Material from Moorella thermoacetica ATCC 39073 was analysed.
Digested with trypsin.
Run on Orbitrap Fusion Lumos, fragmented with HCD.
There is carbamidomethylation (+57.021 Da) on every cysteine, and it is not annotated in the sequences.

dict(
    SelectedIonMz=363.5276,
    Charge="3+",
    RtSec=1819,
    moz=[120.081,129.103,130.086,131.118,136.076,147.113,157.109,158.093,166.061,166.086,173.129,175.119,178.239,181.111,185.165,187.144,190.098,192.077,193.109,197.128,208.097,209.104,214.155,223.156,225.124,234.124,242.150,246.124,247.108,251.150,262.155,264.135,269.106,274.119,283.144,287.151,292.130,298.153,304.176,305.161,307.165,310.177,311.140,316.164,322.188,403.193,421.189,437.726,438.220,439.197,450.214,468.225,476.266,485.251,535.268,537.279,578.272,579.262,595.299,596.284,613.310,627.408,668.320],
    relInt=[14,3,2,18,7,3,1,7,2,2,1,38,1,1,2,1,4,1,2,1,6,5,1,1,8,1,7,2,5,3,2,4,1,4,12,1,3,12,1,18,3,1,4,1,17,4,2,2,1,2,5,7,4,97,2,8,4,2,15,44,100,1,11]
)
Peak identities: 175.119 y1, 537.279 y5, 668.320 y6, 403.193 y7 2+, 305.161 b6 2+, 157.109 y1-H2O, 158.093 y1-NH3, 316.164 y3-NH3, 185.165 a2, 120.081 immonium F
Match: VLAHMGFGTR
Estimated probability: 0.99
PTMs: none
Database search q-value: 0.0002